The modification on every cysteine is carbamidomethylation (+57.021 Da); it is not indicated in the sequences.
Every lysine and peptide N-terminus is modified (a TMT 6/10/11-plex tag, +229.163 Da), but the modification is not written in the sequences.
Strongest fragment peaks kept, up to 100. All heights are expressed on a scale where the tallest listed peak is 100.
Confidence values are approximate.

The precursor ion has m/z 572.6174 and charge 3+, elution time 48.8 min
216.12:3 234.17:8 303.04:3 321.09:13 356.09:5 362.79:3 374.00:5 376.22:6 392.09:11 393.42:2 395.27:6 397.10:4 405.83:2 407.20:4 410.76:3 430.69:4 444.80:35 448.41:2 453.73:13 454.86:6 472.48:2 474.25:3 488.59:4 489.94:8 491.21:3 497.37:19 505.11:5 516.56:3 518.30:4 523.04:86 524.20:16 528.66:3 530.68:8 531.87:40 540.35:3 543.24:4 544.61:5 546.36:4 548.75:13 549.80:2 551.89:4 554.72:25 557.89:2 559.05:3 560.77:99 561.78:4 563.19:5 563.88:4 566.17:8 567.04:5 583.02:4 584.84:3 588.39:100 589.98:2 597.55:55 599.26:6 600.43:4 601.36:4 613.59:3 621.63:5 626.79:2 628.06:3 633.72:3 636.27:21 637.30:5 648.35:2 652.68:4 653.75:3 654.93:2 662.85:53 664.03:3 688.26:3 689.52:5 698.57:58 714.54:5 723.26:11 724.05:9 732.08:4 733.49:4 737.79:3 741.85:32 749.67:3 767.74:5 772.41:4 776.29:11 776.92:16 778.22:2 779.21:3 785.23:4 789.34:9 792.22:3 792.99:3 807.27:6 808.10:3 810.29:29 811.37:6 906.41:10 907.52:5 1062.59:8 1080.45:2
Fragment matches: {"y3 +SSQ": 321.09, "y4 +A": 392.09, "y5 +M": 523.04, "y6 +I": 636.27, "y7 +S": 723.26, "y8 +S": 810.29, "b5": 807.27, "b6 +V": 906.41, "b6^2": 453.73, "b7^2 +S": 497.37, "b8 +S": 1080.45, "b9^2 +I": 597.55, "b10^2 +M": 662.85, "b11^2 +A": 698.57, "b12^2 +S": 741.85, "y5-H2O": 505.11, "b5-H2O": 789.34, "b8-H2O^2": 531.87, "b9-H2O^2": 588.39, "b13-H2O^2": 776.29, "y5 13C": 524.20, "y6 13C": 637.30, "b5 13C": 808.10, "y8 13C": 811.37, "b6 13C": 907.52}
Candidates, best first: {"IDFDSVSSIMASSQ": 0.99}
Modified residues: only the fixed ones
Calculated mass: 1714.8287 Da
Precursor mass error: +1.0 ppm
Explained intensity: 57%
Organism: Homo sapiens
Neutral mass: 1714.830 Da

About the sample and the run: Source species: Homo sapiens. Lysates reduced (TCEP), alkylated (iodoacetamide), SP3 on-bead Lys-C/trypsin digestion, TMT labelling, pooling, high-pH reversed-phase fractionation into 24 fractions; LC-MS/MS with FAIMS on Orbitrap Fusion. Sample conditions: material: cell line lysate. The peptides result from digestion with trypsin. The measurements used Orbitrap Fusion as the mass spectrometer and CID for fragmentation. Low-resolution MS/MS; allow 0.5 m/z on fragment masses.